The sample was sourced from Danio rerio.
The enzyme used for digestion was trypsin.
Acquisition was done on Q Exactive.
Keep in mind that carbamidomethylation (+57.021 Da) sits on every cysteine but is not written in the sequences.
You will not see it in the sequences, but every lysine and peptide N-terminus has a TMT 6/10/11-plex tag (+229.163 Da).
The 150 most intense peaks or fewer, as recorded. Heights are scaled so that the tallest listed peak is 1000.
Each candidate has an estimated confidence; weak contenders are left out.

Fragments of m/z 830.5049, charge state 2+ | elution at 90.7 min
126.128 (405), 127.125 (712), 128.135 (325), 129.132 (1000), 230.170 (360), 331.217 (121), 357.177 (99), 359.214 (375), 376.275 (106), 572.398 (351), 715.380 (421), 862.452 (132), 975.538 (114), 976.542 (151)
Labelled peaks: reporter at 126.13; reporter at 127.13; reporter at 128.14; reporter at 129.13; tag ion at 230.17; a1 at 331.22; internal IGAD at 357.18; b1 at 359.21; y1 at 376.28; y3 at 572.40; b5 at 715.38; b6 at 862.45; b7 at 975.54
Possible identities: {"EIGADFLLPVK": 0.99}
Mods: only the fixed ones; Formula: C73[13C]8H132N14[15N]2O20; Monoisotopic mass: 1659.0013 Da; Mass error: -3.6 ppm; Explained intensity: 97%; Bonds covered: 6 of 10; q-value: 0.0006; From protein: Sorbitol dehydrogenase (sord, F1Q713); Position in protein: 211-221; Taxon: Danio rerio; Order not fixed by the main ion series: I2-D5, P9-V10